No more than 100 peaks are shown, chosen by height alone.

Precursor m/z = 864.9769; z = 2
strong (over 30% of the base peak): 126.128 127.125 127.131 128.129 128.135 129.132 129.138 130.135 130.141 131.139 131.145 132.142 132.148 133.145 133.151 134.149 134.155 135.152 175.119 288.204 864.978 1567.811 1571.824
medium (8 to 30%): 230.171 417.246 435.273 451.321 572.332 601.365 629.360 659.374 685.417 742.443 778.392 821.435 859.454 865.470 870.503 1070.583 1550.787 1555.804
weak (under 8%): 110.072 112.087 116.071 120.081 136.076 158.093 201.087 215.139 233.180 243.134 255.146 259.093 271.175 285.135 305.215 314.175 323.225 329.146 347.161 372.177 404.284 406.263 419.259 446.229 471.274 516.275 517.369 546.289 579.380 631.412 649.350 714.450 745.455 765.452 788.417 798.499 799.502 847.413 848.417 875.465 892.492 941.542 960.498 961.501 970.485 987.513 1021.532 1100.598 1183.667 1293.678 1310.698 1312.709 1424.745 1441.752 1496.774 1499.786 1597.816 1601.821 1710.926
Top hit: [TMTpro]-NN[Ammonia-loss]LLQAELEELR (confidence 75%); anything else (confidence 25%)
Measured neutral mass: 1727.939 Da
Peak labels:
m/z 175.119: y1
m/z 288.204: y2
m/z 417.246: y3
m/z 546.289: y4
m/z 659.374: y5
m/z 788.417: y6
m/z 859.454: y7
m/z 987.513: y8
m/z 1100.598: y9
m/z 1310.698: y11
m/z 419.259: b1
m/z 516.275: b2
m/z 629.360: b3
m/z 742.443: b4
m/z 870.503: b5
m/z 941.542: b6
m/z 1070.583: b7
m/z 1183.667: b8
m/z 1312.709: b9
m/z 1441.752: b10
m/z 158.093: y1-NH3
m/z 271.175: y2-NH3
m/z 970.485: y8-NH3
m/z 1293.678: y11-NH3
m/z 601.365: a3
m/z 714.450: a4
m/z 864.978: parent++
m/z 329.146: internal-QAE
m/z 372.177: internal-ELE
m/z 112.087: Imm-R-NH3
m/z 305.215: whole tag
m/z 126.128: reporter ion
m/z 127.125: reporter ion
m/z 127.131: reporter ion
m/z 128.129: reporter ion
m/z 128.135: reporter ion
m/z 129.132: reporter ion
m/z 129.138: reporter ion
m/z 130.135: reporter ion
m/z 130.141: reporter ion
m/z 131.139: reporter ion
m/z 131.145: reporter ion
m/z 132.142: reporter ion
m/z 132.148: reporter ion
m/z 133.145: reporter ion
m/z 133.151: reporter ion
m/z 134.149: reporter ion
m/z 134.155: reporter ion
m/z 135.152: reporter ion

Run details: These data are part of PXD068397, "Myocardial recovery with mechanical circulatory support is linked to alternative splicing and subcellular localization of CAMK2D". Sample from Homo sapiens. Cleavage enzyme: trypsin. Instrument = Q Exactive HF-X. The peak lists were processed by MaxQuant, which moves fragments of known charge to their 1+ m/z.